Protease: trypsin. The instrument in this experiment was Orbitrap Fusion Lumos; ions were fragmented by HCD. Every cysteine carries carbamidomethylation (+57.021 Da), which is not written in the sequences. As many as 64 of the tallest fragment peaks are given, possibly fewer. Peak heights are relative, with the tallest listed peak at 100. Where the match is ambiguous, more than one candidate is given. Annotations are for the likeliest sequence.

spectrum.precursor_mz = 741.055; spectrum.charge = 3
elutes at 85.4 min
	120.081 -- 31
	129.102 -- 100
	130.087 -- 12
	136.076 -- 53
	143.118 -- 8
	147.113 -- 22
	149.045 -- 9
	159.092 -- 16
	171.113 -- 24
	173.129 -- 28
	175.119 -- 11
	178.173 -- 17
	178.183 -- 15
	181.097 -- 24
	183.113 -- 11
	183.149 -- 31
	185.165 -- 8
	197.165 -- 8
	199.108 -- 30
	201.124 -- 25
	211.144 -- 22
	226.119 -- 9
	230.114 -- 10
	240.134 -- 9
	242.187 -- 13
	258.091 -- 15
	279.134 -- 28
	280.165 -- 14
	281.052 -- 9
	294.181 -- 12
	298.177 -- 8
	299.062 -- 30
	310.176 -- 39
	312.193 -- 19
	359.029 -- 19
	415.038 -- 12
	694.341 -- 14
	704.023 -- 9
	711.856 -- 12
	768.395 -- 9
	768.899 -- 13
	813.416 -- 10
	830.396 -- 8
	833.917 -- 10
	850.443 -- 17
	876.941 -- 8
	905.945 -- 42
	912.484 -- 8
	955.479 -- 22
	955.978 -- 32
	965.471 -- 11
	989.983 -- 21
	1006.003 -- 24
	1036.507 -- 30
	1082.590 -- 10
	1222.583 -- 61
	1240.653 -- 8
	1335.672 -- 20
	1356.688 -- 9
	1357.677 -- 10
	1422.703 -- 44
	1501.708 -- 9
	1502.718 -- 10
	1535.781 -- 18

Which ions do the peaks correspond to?
* 147.113 = y1 +K
* 310.176 = y2 +Y
* 694.341 = y6
* 850.443 = y7 +R
* 965.471 = y8 +D
* 1036.507 = y9 +A
* 1222.583 = y10 +W
* 1335.672 = y11 +I
* 1422.703 = y12 +S
* 711.856 = y12(2+)
* 1535.781 = y13 +L
* 768.395 = y13(2+)
* 833.917 = y14(2+) +M
* 905.945 = y16(2+) +GS
* 955.479 = y17(2+) +V
* 1006.003 = y18(2+) +T
* 211.144 = b2 +LP
* 312.193 = b3 +T
* 129.102 = y1-H2O
* 130.087 = y1-NH3
* 294.181 = b3-H2O
* 183.149 = a2
* 171.113 = PT-CO internal
* 173.129 = TV-CO internal
* 181.097 = PT-H2O internal
* 183.113 = TV-H2O internal
* 199.108 = PT internal
* 201.124 = TV internal
* 280.165 = PTV-H2O internal
* 298.177 = PTV internal
* 136.076 = immonium Y
* 159.092 = immonium W
* 768.899 = y13(2+)+i
* 955.978 = y17(2+)+i

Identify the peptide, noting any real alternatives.
LPTVGSMLSIWADRPSAEYK - confident